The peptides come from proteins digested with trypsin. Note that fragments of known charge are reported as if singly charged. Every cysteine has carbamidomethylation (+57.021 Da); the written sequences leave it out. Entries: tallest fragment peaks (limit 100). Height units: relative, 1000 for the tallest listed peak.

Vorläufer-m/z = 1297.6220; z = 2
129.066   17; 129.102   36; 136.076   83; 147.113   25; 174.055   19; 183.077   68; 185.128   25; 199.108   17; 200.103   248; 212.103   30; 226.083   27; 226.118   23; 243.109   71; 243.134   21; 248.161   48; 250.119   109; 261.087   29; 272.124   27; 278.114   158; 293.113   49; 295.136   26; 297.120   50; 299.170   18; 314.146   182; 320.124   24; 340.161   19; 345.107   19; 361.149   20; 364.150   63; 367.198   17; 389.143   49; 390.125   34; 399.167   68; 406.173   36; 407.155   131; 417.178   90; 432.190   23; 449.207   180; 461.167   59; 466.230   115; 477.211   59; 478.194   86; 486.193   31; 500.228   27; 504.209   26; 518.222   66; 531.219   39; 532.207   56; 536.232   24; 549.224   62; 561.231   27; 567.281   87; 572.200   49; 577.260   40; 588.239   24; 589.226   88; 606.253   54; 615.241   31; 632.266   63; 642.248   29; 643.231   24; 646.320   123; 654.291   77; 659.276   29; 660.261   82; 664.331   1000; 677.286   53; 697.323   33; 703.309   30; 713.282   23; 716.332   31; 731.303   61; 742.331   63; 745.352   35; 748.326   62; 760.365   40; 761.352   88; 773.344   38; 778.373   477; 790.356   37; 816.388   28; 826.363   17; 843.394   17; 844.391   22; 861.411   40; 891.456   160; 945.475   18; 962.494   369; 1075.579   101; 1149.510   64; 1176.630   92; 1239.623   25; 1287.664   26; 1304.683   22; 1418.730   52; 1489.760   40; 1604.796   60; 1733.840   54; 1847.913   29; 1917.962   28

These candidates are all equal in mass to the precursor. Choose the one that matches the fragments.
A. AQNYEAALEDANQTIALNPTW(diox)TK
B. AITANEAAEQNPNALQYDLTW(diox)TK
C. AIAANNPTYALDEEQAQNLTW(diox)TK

Select A (AQNYEAALEDANQTIALNPTW(diox)TK).

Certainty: high, 90%
Fragment assignments: {"129.10": "y1-18", "136.08": "imm Y", "147.11": "y1", "183.08": "b2-17", "185.13": "internal AL", "199.11": "internal PT", "200.10": "b2", "212.10": "internal NP", "243.11": "internal QN", "243.13": "internal LE", "248.16": "y2", "250.12": "internal NY-28", "272.12": "internal EAA", "278.11": "internal NY", "293.11": "internal YE", "297.12": "b3-17", "299.17": "internal ALN", "314.15": "b3", "320.12": "internal TW(diox)", "364.15": "internal YEA", "399.17": "internal PTW(diox)-18", "406.17": "internal QNY", "407.16": "internal NYE", "417.18": "internal PTW(diox)", "449.21": "y3-17", "466.23": "y3", "477.21": "b4", "478.19": "internal NYEA", "518.22": "internal PTW(diox)T", "531.22": "internal NPTW(diox)", "567.28": "y4", "588.24": "b5-18", "589.23": "b5-17", "606.25": "b5", "646.32": "y5-18", "659.28": "b6-18", "660.26": "b6-17", "664.33": "y5", "677.29": "b6", "731.30": "b7-17", "748.33": "b7", "760.37": "y6-18", "761.35": "y6-17", "778.37": "y6", "843.39": "b8-18", "844.39": "b8-17", "861.41": "b8", "891.46": "y7", "945.48": "y8-17", "962.49": "y8", "1075.58": "y9", "1176.63": "y10", "1287.66": "y11-17", "1304.68": "y11", "1418.73": "y12", "1489.76": "y13", "1604.80": "y14", "1733.84": "y15", "1917.96": "y17"}